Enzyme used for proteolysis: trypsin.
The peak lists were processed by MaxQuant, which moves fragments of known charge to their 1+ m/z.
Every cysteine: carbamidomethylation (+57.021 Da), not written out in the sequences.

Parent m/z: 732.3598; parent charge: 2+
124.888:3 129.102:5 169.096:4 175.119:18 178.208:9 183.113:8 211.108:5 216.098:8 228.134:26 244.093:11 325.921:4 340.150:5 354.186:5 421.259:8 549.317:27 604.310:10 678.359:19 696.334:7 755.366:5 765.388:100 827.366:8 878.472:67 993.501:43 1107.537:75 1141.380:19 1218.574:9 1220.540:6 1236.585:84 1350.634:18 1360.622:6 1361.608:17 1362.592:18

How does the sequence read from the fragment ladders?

The neutral mass calculated from the precursor m/z 732.3598 and charge 2+ is 1462.705 Da.

y ions in order from the C-terminus, measured from water plus a proton (19.018):
y1 175.119: +156.101 = R
y3 421.259: +246.140 = tentatively F + V, order unknown
y4 549.317: +128.058 = Q
y5 678.359: +129.042 = E
y6 765.388: +87.029 = S
y7 878.472: +113.084 = L/I
y8 993.501: +115.029 = D
y9 1107.537: +114.036 = N
y10 1236.585: +129.048 = E
y11 1350.634: +114.049 = N
Beyond the last y ion, up to the whole peptide (MH+): 113.08 = L/I

Partial sequence: LNENDLSEQ[246.140]R. L stands for leucine or isoleucine, which have the same mass.

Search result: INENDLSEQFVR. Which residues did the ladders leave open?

FV accounts for the 246.140 gap (calc. 246.137).
The peptide's calculated mass is 1462.705 Da.

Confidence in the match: 0.99
Marked peaks: 175.119 = y1, 211.108 = b2-NH3, 216.098 = internal NE-CO, 228.134 = b2, 244.093 = internal NE, 340.150 = b3-NH3, 421.259 = y3, 549.317 = y4, 678.359 = y5, 765.388 = y6, 878.472 = y7, 993.501 = y8, 1107.537 = y9, 1218.574 = y10-H2O, 1236.585 = y10, 1350.634 = y11